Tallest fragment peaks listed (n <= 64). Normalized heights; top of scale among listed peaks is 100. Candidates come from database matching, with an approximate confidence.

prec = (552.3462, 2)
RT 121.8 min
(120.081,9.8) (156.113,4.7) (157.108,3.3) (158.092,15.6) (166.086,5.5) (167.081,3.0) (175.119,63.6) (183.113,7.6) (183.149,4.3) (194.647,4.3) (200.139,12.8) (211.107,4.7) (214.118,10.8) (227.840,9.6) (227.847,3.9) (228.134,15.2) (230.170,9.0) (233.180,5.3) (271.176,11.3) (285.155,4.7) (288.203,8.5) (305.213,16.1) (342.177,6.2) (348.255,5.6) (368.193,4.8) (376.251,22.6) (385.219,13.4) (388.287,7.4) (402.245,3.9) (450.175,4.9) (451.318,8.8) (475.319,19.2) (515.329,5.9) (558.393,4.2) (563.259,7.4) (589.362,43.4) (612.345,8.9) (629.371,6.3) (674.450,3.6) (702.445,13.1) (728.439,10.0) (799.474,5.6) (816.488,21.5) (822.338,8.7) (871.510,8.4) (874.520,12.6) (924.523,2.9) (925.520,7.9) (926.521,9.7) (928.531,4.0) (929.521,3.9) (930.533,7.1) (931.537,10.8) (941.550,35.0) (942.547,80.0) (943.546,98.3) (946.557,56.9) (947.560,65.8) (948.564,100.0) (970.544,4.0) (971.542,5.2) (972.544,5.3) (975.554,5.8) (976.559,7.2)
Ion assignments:
y1 +R	175.12
y2 +L	288.20
y3 +N	402.25
y4 +L	515.33
y5 +N	629.37
y6 +V	728.44
b1 +[TMTpro]-A	376.25
b2 +V	475.32
b3 +N	589.36
b4 +L	702.45
b5 +N	816.49
y1-H2O	157.11
y1-NH3	158.09
y2-NH3	271.18
y3-NH3	385.22
y5-NH3	612.35
a1	348.26
a4	674.45
int NLN	342.18
intact tag	305.21
Ranking:
* [TMTpro]-AVNLNLR - very strong, 99%
Mass error: -0.4 ppm | Share of listed intensity explained: 30% | Bonds covered: 6 of 6 | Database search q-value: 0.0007 | Protein: Protein PIMREG (PIMREG, Q9BSJ6)

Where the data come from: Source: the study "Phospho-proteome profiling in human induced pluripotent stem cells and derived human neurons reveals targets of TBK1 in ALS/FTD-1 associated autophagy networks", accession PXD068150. Species sampled: Homo sapiens. Protein digestion was performed with trypsin. Fragmentation was carried out by HCD.